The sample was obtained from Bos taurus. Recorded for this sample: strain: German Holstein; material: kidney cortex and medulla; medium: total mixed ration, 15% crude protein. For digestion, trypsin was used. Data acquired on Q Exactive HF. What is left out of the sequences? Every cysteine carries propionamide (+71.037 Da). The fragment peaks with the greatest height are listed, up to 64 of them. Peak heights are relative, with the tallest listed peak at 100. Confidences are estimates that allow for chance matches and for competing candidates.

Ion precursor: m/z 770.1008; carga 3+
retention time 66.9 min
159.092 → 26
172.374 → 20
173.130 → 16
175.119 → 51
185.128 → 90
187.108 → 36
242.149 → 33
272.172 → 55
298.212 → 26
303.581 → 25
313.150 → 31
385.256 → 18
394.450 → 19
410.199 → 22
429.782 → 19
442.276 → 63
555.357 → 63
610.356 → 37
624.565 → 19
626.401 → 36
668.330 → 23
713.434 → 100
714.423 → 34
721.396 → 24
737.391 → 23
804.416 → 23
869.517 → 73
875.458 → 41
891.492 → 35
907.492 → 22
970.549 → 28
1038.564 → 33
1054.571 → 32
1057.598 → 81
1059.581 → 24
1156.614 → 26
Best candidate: ALLPSQPATATTVSTGVSALGLPR, probability 99%
Theoretical neutral mass: 2307.2798 Da
Precursor mass error: +0.3 ppm
Share of listed intensity explained: 60%
Backbone bonds with an ion: 12 of 23
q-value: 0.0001
Protein's organism: Bos taurus
Order not shown by the fragments: A1-L2, P4-Q6, P7-V13, S14-T15, G16-V17
Explained peaks:
159.092 → 26 (n/a)
172.374 → 20 (n/a)
173.130 → 16 (n/a)
175.119 → 51 (y1)
185.128 → 90 (b2)
187.108 → 36 (int VS)
242.149 → 33 (int ALG)
272.172 → 55 (y2)
298.212 → 26 (b3)
303.581 → 25 (n/a)
313.150 → 31 (int PSQ)
385.256 → 18 (y3)
394.450 → 19 (n/a)
410.199 → 22 (n/a)
429.782 → 19 (n/a)
442.276 → 63 (y4)
555.357 → 63 (y5)
610.356 → 37 (b6)
624.565 → 19 (n/a)
626.401 → 36 (y6)
668.330 → 23 (n/a)
713.434 → 100 (y7)
714.423 → 34 (n/a)
721.396 → 24 (n/a)
737.391 → 23 (n/a)
804.416 → 23 (n/a)
869.517 → 73 (y9)
875.458 → 41 (n/a)
891.492 → 35 (n/a)
907.492 → 22 (n/a)
970.549 → 28 (n/a)
1038.564 → 33 (n/a)
1054.571 → 32 (n/a)
1057.598 → 81 (y11)
1059.581 → 24 (n/a)
1156.614 → 26 (n/a)